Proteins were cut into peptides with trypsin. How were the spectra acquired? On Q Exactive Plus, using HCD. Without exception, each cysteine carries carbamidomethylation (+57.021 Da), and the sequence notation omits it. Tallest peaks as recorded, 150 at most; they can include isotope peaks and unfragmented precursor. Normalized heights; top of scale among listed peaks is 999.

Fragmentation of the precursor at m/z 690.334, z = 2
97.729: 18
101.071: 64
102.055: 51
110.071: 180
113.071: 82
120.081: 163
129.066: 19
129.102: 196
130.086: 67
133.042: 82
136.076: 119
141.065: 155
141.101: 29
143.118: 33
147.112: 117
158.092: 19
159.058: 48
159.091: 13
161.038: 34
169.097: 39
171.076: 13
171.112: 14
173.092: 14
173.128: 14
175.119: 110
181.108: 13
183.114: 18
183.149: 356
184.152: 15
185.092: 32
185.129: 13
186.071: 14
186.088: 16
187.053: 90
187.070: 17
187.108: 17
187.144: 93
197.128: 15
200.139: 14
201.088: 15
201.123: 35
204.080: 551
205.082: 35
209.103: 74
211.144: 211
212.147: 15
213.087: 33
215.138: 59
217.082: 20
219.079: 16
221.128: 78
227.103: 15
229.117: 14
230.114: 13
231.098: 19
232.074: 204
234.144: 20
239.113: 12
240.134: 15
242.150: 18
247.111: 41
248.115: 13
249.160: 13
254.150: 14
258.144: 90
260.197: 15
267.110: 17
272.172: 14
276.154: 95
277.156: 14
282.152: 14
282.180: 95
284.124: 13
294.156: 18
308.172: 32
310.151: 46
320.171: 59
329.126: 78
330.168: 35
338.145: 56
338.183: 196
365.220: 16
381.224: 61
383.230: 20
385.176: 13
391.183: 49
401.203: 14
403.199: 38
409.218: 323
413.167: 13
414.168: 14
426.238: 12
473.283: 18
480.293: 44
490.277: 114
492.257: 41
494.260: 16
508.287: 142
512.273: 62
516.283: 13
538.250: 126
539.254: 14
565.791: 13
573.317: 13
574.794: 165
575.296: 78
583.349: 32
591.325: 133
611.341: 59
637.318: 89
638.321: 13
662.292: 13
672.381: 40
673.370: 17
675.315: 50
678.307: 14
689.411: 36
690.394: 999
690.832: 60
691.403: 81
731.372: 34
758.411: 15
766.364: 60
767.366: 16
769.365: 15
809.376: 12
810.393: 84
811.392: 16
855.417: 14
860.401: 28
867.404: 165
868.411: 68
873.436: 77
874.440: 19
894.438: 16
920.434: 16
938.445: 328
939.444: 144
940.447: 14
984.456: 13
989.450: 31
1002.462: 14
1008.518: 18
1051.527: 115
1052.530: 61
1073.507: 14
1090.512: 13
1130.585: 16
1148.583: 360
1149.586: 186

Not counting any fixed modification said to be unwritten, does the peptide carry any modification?
The answer is no.

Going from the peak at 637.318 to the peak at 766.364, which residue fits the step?
A difference of 129.046 is observed; it matches glutamate (E), residue mass 129.043.

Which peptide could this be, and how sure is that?
- CAPLATEVFDEK (confidence 90%)

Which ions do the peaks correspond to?
| m/z | ion |
|---|---|
| 147.112 | y1 |
| 276.154 | y2 |
| 391.183 | y3 |
| 538.250 | y4 |
| 637.318 | y5 |
| 766.364 | y6 |
| 867.404 | y7 |
| 938.445 | y8 |
| 1051.527 | y9 |
| 1148.583 | y10 |
| 574.794 | y10++ |
| 232.074 | b2 |
| 329.126 | b3 |
| 129.102 | y1-H2O |
| 130.086 | y1-NH3 |
| 258.144 | y2-H2O |
| 920.434 | y8-H2O |
| 565.791 | y10-H2O++ |
| 133.042 | a1 |
| 204.080 | a2 |
| 282.180 | int. APL |
| 330.168 | int. TEV |
| 383.230 | int. PLAT |
| 401.203 | int. ATEV |
| 512.273 | int. PLATE |
| 611.341 | int. PLATEV |
| 102.055 | imm(E) |
| 120.081 | imm(F) |
| 205.082 | a2 iso1 |
| 277.156 | y2 iso1 |
| 539.254 | y4 iso1 |
| 575.296 | y10++ iso1 |
| 638.321 | y5 iso1 |
| 767.366 | y6 iso1 |
| 868.411 | y7 iso1 |
| 939.444 | y8 iso1 |
| 940.447 | y8 iso2 |
| 1052.530 | y9 iso1 |
| 1149.586 | y10 iso1 |

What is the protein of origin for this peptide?
A-kinase anchor protein 12 (Akap12, Q9WTQ5), residues 374 to 385.

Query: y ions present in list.
y1, y2, y3, y4, y5, y6, y7, y8, y9 and y10.

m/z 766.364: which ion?
The ion at m/z 766.364 is y6, corresponding to the last 6 residues (EVFDEK), charge 1+.

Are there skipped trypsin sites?
Zero missed sites.